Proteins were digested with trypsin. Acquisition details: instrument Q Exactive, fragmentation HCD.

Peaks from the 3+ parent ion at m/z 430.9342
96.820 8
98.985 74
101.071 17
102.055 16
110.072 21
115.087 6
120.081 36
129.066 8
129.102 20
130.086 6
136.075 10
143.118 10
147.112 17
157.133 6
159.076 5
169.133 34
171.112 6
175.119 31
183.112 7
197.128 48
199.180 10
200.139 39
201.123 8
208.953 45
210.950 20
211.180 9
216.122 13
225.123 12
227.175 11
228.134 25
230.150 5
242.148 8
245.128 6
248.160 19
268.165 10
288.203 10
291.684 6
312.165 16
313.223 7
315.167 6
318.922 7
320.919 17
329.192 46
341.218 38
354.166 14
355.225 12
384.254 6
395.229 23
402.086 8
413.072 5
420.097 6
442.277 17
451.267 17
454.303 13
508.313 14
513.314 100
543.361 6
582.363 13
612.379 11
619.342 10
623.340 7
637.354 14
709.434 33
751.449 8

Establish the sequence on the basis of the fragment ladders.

Given a precursor m/z of 430.9342 and a charge of 3+, the neutral mass equals 1289.781 Da.

y ladder as read from the C-terminus, with water plus a proton (19.018) as the base:
y1 175.119: +156.101 = R
y3 329.192: +154.073 = a gap that could be G + P
y4 442.277: +113.085 = L/I
y5 513.314: +71.037 = A
y6 612.379: +99.065 = V
y7 709.434: +97.055 = P
MH+ minus the last y ion: 581.35 = residues not identified by this step

We read the b series from the N-terminus, starting from a proton (1.007):
b2 228.134: +227.127 = a gap that could be A + R, or L/I + N, or Q + V
b3 341.218: +113.084 = L/I
b4 454.303: +113.085 = L/I
b5 582.363: +128.060 = Q

These steps get as far as <227.127>LLQPVAL<154.073>R, leaving the gaps open. Mass does not tell L from I, so L stands for either.

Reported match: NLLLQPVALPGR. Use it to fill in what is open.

227.127 Da is NL, whose residues add up to 227.127.
154.073 Da is PG, whose residues add up to 154.074.
Peptide mass: 1289.782 Da (calculated).

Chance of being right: 0.99
Matched peaks:
513.314  y5
329.192  y3
200.139  a2
341.218  b3
709.434  y7
175.119  y1
228.134  b2
101.071  imm Q
442.277  y4
312.165  y3-NH3
582.363  b5
454.303  b4
355.225  y10(3+)
612.379  y6
268.165  int. PVA
313.223  a3